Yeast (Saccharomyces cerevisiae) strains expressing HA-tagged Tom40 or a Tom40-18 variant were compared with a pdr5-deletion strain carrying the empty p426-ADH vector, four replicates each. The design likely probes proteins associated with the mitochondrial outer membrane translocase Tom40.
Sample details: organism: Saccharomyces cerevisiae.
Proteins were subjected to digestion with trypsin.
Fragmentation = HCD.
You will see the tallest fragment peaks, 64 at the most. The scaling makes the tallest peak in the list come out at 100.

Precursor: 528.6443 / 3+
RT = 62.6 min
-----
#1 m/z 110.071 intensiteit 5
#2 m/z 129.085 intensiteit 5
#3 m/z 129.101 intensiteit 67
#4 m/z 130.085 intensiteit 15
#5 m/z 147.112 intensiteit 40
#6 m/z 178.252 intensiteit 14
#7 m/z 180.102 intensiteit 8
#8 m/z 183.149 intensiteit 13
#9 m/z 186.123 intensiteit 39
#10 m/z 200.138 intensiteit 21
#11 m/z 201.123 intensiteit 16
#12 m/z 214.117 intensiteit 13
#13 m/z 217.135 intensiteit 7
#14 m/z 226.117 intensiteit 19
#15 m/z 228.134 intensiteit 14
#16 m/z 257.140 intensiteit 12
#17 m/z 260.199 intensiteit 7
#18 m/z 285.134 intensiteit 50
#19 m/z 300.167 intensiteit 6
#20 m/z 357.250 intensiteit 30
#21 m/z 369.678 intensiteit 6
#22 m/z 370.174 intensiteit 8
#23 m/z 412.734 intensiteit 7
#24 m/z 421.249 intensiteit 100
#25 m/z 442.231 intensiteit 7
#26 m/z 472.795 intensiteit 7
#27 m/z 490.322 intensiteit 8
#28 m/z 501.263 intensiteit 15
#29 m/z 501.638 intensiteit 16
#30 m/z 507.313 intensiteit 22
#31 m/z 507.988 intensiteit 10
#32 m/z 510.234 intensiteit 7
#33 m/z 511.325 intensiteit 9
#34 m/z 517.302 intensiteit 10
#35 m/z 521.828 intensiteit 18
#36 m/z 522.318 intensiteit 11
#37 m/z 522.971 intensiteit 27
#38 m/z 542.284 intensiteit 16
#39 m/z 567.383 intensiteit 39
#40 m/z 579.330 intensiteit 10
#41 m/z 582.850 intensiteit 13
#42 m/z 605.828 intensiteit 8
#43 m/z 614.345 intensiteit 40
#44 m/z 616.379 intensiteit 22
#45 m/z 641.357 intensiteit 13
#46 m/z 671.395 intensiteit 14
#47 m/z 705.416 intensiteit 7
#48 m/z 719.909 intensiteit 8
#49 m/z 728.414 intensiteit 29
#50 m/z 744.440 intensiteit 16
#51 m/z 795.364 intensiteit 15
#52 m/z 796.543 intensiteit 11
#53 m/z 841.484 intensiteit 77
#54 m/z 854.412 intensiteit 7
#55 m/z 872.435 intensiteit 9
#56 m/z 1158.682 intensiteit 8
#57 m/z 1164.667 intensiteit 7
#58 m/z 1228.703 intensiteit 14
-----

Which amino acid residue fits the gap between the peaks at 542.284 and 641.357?
That is a gap of 99.073, so it matches valine (V) (residue mass 99.068).

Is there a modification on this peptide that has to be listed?
Yes. The peptide carries the following: oxidation on M7.

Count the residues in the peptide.
It contains 14 residues.

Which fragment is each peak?
129.101,y1-H2O
130.085,y1-NH3
147.112,y1
226.117,b2-NH3
260.199,y2
357.250,y3
507.313,precursor-CH4SO³⁺
521.828,y9²⁺
522.971,precursor-NH3³⁺
542.284,b5
567.383,y5
579.330,y10²⁺
605.828,b11-NH3²⁺
614.345,b11²⁺
641.357,b6
671.395,y12²⁺
719.909,y13-NH3²⁺
728.414,y13²⁺
796.543,y7
872.435,b8-NH3
1228.703,y11

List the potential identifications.
KNIADVM(ox)TKPLPIK, 99%

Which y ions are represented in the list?
y1, y2, y3, y5, y7, y9, y10, y11, y12 and y13.

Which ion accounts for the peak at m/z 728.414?
m/z 728.414: y13²⁺, the last 13 residues (NIADVMTKPLPIK), charge 2+.

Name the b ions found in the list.
b5, b6 and b11.

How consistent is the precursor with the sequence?
Error -0.4 ppm vs. calculated m/z 528.6445.